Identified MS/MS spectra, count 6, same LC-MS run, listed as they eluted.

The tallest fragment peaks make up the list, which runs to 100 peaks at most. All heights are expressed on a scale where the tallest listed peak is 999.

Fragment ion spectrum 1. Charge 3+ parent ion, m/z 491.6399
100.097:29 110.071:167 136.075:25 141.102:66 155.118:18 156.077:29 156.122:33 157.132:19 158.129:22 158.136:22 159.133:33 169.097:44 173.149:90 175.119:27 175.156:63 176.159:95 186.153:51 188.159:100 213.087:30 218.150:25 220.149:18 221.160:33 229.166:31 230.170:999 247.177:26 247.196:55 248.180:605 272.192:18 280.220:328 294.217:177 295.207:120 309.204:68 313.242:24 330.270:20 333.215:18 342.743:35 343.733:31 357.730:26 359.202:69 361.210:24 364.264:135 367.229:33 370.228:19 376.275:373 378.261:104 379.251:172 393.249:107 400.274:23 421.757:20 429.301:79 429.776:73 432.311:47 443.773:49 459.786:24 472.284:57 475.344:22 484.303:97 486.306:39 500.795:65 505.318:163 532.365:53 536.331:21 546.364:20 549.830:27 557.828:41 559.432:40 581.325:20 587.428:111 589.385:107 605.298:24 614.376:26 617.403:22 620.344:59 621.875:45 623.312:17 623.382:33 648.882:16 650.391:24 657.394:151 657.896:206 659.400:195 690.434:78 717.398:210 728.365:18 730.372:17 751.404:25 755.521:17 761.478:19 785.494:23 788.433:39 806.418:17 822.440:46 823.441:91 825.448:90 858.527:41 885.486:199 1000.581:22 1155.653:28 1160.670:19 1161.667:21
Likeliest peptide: (tmt)-K(tmt)PAPDEK(tmt) isolated at M+1 - 99%
Modifications: a TMT 6/10/11-plex tag on the N-terminus, a TMT 6/10/11-plex tag on K1 and a TMT 6/10/11-plex tag on K7 | Matched intensity: 35% | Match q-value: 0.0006 | Protein: Glutathione S-transferase (gstA, A8WE65) | Stretches of unproven order: none
Identified fragments:
- cleaved tag, 230.170
- b1^2, 294.217
- b2^2, 342.743
- y4^2, 359.202
- y1, 376.275
- b3^2, 378.261
- b5^2, 484.303
- y2, 505.318
- a1, 559.432
- b1, 587.428
- y3, 620.344
- y4, 717.398
- b3, 755.521
- y5, 788.433
- y6, 885.486

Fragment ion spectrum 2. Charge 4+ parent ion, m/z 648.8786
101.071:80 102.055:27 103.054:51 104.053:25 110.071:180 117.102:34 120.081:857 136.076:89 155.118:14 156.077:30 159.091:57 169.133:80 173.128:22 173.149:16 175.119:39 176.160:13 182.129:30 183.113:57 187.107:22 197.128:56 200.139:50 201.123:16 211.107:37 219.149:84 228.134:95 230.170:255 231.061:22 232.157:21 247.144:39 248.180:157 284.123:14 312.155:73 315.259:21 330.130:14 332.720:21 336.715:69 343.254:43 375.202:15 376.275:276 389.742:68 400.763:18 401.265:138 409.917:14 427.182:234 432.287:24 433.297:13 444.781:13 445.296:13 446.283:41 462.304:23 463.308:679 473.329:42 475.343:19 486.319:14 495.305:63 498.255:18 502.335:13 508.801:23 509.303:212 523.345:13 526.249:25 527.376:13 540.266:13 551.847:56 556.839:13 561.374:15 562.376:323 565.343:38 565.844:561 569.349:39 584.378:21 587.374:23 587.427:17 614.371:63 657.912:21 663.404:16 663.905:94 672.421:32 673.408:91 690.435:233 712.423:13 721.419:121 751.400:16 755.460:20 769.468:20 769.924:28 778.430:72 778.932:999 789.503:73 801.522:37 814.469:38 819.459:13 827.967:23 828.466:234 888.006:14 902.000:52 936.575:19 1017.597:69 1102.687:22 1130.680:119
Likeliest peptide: (tmt)-K(tmt)VDSELPVDDVFVQVSK(tmt) isolated at M+1 - 99%
Modifications: a TMT 6/10/11-plex tag on the N-terminus, a TMT 6/10/11-plex tag on K1 and a TMT 6/10/11-plex tag on K17 | Matched intensity: 79% | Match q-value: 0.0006 | Protein: Adenylate kinase isoenzyme 1 (AK1, I3KCM4) | Stretches of unproven order: V2-D3
Identified fragments:
- imm(Q), 101.071
- imm(E), 102.055
- imm(F), 120.081
- internal-PV-CO, 169.133
- internal-VS, 187.107
- internal-PV, 197.128
- internal-VQ-CO, 200.139
- internal-VF-CO, 219.149
- internal-VQ, 228.134
- cleaved tag, 230.170
- internal-DD, 231.061
- y2^2, 232.157
- internal-VF, 247.144
- internal-PVD, 312.155
- internal-VDD, 330.130
- y4-H2O^2, 336.715
- internal-FVQ, 375.202
- y1, 376.275
- b3^2, 401.265
- internal-PVDD, 427.182
- b4^2, 444.781
- y2-H2O, 445.296
- y2-NH3, 446.283
- y2, 463.308
- b5^2, 509.303
- internal-PVDDV, 526.249
- b6-H2O^2, 556.839
- y3, 562.376
- b6^2, 565.844
- b1, 587.427
- b7^2, 614.371
- b8^2, 663.905
- y4-H2O, 672.421
- y4-NH3, 673.408
- y4, 690.435
- b9^2, 721.419
- b10-H2O^2, 769.924
- b10^2, 778.932
- y5, 789.503
- b3, 801.522
- b11-H2O^2, 819.459
- b11^2, 828.466
- b12^2, 902.000
- y6, 936.575
- b5, 1017.597
- a6, 1102.687
- b6, 1130.680

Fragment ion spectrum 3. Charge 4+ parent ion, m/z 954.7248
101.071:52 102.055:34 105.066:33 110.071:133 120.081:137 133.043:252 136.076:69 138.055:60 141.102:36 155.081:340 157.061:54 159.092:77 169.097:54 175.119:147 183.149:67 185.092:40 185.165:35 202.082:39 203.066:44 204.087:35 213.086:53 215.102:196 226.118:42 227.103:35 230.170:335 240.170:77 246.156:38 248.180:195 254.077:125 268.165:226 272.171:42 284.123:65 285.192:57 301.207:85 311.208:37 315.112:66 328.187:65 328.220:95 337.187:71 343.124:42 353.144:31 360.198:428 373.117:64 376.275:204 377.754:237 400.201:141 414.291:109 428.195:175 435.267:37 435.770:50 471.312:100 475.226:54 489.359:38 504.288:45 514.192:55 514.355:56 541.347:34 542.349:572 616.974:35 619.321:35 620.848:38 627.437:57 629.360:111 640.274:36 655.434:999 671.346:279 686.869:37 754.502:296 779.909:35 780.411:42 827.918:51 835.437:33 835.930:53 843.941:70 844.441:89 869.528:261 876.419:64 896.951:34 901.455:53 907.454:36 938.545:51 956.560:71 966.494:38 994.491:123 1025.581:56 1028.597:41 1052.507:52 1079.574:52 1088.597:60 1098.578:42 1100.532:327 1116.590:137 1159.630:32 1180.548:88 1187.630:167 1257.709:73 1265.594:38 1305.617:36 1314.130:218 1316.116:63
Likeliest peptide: (tmt)-ALGALVDSC(cam)APGLC(cam)PDWDQWDQTK(tmt)PVDNAR isolated at M+2 - 99%
Modifications: a TMT 6/10/11-plex tag on the N-terminus, carbamidomethylation on C9, carbamidomethylation on C14 and a TMT 6/10/11-plex tag on K24 | Matched intensity: 72% | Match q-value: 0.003 | Protein: Filamin A (flna, I3KN85) | Stretches of unproven order: G12-L13, P15-D16, Q22-T23, P25-V26
Identified fragments:
- imm(Q), 101.071
- imm(C(cam)), 133.043
- internal-AP-CO, 141.102
- internal-PG, 155.081
- imm(W), 159.092
- internal-AP, 169.097
- y1, 175.119
- internal-PD-CO, 185.092
- internal-DS, 203.066
- internal-PD, 213.086
- internal-VD, 215.102
- internal-APG, 226.118
- cleaved tag, 230.170
- y2, 246.156
- internal-PGL, 268.165
- b1, 301.207
- internal-LVD, 328.187
- y3, 360.198
- internal-C(cam)PD, 373.117
- b2, 414.291
- internal-PGLC(cam), 428.195
- b3, 471.312
- y4, 475.226
- internal-PDWD, 514.192
- a4, 514.355
- b4, 542.349
- y9-NH3^2, 620.848
- a5, 627.437
- y9^2, 629.360
- internal-PGLC(cam)PD, 640.274
- b5, 655.434
- y6, 671.346
- y10^2, 686.869
- b6, 754.502
- y11^2, 779.909
- y11^2 iso1, 780.411
- y12^2, 843.941
- y12^2 iso1, 844.441
- b7, 869.528
- y20^3, 876.419
- y13^2, 901.455
- b8-H2O, 938.545
- b8, 956.560
- y14^2, 994.491
- y7, 1028.597
- a9, 1088.597
- b9-H2O, 1098.578
- y16^2, 1100.532
- b9, 1116.590
- a10, 1159.630
- y17^2, 1180.548
- b10, 1187.630
- y9, 1257.709
- y19^2, 1265.594
- y20-NH3^2, 1305.617
- y20^2, 1314.130

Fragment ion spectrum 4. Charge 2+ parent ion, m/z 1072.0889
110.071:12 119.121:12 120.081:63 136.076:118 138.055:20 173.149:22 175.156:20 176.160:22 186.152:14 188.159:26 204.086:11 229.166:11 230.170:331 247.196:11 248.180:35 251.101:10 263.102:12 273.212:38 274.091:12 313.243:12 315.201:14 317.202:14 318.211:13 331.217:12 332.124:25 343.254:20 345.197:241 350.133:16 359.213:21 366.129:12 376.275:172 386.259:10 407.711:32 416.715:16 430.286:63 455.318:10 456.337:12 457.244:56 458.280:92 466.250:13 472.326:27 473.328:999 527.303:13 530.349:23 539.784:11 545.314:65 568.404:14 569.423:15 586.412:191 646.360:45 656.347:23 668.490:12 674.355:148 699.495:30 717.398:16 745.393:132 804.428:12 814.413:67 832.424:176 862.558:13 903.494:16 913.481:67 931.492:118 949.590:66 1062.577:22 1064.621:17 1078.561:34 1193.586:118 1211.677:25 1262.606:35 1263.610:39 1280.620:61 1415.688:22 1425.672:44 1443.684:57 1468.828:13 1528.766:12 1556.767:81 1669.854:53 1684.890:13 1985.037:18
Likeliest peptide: (tmt)-DISEASVFDSYILPK(tmt) isolated at M+1 - 99%
Modifications: a TMT 6/10/11-plex tag on the N-terminus and a TMT 6/10/11-plex tag on K15 | Matched intensity: 87% | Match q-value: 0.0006 | Protein: 40S ribosomal protein S26 (RPS26, I3KSA7) | Stretches of unproven order: none
Identified fragments:
- imm(F), 120.081
- imm(Y), 136.076
- cleaved tag, 230.170
- internal-SY, 251.101
- internal-FD, 263.102
- a1, 317.202
- internal-FDS-H2O, 332.124
- b1, 345.197
- internal-FDS, 350.133
- internal-DSY, 366.129
- y1, 376.275
- a2, 430.286
- y2-H2O, 455.318
- b2, 458.280
- y2, 473.328
- b3-H2O, 527.303
- b3, 545.314
- y3-H2O, 568.404
- y3, 586.412
- a4, 646.360
- b4-H2O, 656.347
- b4, 674.355
- y4, 699.495
- a5, 717.398
- b5, 745.393
- a6, 804.428
- b6-H2O, 814.413
- b6, 832.424
- y5, 862.558
- a7, 903.494
- b7-H2O, 913.481
- b7, 931.492
- y6, 949.590
- parent-H2O^2, 1062.577
- y7, 1064.621
- b8, 1078.561
- b9, 1193.586
- y8, 1211.677
- b10-H2O, 1262.606
- b10-H2O iso1, 1263.610
- b10, 1280.620
- a11, 1415.688
- b11-H2O, 1425.672
- b11, 1443.684
- y11, 1468.828
- a12, 1528.766
- b12, 1556.767
- b13, 1669.854
- y13, 1684.890

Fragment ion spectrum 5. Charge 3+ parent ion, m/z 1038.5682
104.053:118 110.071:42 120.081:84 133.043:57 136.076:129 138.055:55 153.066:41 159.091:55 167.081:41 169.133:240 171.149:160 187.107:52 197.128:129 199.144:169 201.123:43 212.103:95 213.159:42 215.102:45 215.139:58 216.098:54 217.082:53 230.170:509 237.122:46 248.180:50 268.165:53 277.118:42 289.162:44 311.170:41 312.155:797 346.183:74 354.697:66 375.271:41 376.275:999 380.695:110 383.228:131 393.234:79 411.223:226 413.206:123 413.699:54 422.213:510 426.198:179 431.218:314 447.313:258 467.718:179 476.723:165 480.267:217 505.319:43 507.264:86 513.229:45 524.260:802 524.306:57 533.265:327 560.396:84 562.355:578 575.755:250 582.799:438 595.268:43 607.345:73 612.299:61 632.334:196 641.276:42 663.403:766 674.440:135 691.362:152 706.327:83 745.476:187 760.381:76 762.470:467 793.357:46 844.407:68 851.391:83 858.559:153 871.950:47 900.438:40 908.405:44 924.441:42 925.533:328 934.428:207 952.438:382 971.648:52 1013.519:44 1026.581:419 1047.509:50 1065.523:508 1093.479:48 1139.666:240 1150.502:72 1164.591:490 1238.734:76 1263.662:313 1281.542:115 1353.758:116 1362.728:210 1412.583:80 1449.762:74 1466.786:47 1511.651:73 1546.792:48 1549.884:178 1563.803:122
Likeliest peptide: (tmt)-YSPNC(cam)TIVVVSNPVDVLTYVTWK(tmt) isolated at M+1 - 99%
Modifications: a TMT 6/10/11-plex tag on the N-terminus, carbamidomethylation on C5 and a TMT 6/10/11-plex tag on K23 | Matched intensity: 60% | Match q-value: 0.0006 | Protein: L-lactate dehydrogenase (LDHB, I3JPS3) | Stretches of unproven order: P3-N4, P13-V14
Identified fragments:
- imm(C(cam)), 133.043
- imm(Y), 136.076
- imm(W), 159.091
- internal-PV-CO, 169.133
- internal-VV-CO, 171.149
- internal-VS, 187.107
- internal-PV, 197.128
- internal-VV, 199.144
- internal-VT, 201.123
- internal-PN, 212.103
- internal-IV, 213.159
- internal-VD, 215.102
- internal-TI, 215.139
- cleaved tag, 230.170
- internal-NPV, 311.170
- internal-PVD, 312.155
- y1, 376.275
- b1, 393.234
- internal-PVDV, 411.223
- internal-NPVD, 426.198
- b2, 480.267
- internal-PVDVL, 524.306
- y2, 562.355
- y3, 663.403
- b4, 691.362
- y4, 762.470
- b5, 851.391
- a6, 924.441
- y5, 925.533
- b6-H2O, 934.428
- b6, 952.438
- y6, 1026.581
- b7-H2O, 1047.509
- b7, 1065.523
- y7, 1139.666
- b8, 1164.591
- y8, 1238.734
- b9, 1263.662
- y9, 1353.758
- b10, 1362.728
- b11, 1449.762
- y11, 1549.884
- b12, 1563.803

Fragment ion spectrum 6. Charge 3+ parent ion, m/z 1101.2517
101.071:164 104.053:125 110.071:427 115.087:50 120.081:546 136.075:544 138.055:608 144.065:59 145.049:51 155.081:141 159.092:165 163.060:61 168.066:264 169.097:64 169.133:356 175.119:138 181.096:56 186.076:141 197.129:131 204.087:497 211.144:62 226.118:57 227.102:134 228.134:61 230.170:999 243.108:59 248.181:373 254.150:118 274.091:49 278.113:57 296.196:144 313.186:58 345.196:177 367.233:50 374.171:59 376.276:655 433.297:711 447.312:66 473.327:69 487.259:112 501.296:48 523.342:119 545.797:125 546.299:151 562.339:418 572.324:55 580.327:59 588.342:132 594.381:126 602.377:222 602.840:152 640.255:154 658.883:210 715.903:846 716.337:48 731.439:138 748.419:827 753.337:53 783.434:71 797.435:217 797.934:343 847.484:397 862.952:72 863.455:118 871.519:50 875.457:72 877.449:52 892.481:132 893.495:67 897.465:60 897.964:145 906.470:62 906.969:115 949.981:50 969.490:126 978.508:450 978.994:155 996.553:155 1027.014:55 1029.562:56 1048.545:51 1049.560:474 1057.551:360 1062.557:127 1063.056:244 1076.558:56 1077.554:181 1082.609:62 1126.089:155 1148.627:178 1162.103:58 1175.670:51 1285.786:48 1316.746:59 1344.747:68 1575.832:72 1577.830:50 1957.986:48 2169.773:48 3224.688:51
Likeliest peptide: (tmt)-DRPFFPTLINYMSSGPVVAMVWEGK(tmt) isolated at M+2 - 99%
Modifications: a TMT 6/10/11-plex tag on the N-terminus and a TMT 6/10/11-plex tag on K25 | Matched intensity: 62% | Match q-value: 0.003 | Protein: Nucleoside diphosphate kinase (LOC100696772, A0A669C4A3) | Stretches of unproven order: P3-F5, P6-T7, A19-M20
Identified fragments:
- imm(M), 104.053
- imm(F), 120.081
- imm(Y), 136.075
- internal-GP, 155.081
- imm(W), 159.092
- internal-PV-CO, 169.133
- internal-PV, 197.129
- internal-IN, 228.134
- cleaved tag, 230.170
- internal-GPV, 254.150
- internal-NY, 278.113
- internal-PVV, 296.196
- b1, 345.196
- internal-PVVA, 367.233
- y1, 376.276
- y2, 433.297
- b2, 501.296
- b7^2, 545.797
- b7^2 iso1, 546.299
- y3, 562.339
- b9^2, 658.883
- b10^2, 715.903
- y4, 748.419
- b11^2, 797.435
- b11^2 iso1, 797.934
- y5, 847.484
- b12^2, 862.952
- b12^2 iso1, 863.455
- b5-NH3, 875.457
- b5, 892.481
- b13-H2O^2, 897.465
- b13-NH3^2, 897.964
- b13^2, 906.470
- b13^2 iso1, 906.969
- b14^2, 949.981
- b15-H2O^2, 969.490
- b15^2, 978.508
- b16^2, 1027.014
- y7, 1049.560
- b17^2, 1076.558
- b18^2, 1126.089
- y8, 1148.627
- b9, 1316.746
- y10, 1344.747
- y13, 1575.832

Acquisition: Sample species: Oreochromis niloticus niloticus. Sample conditions: fraction: 10. Proteins were proteolysed with trypsin. Mass spectrometer Q Exactive, fragmentation HCD.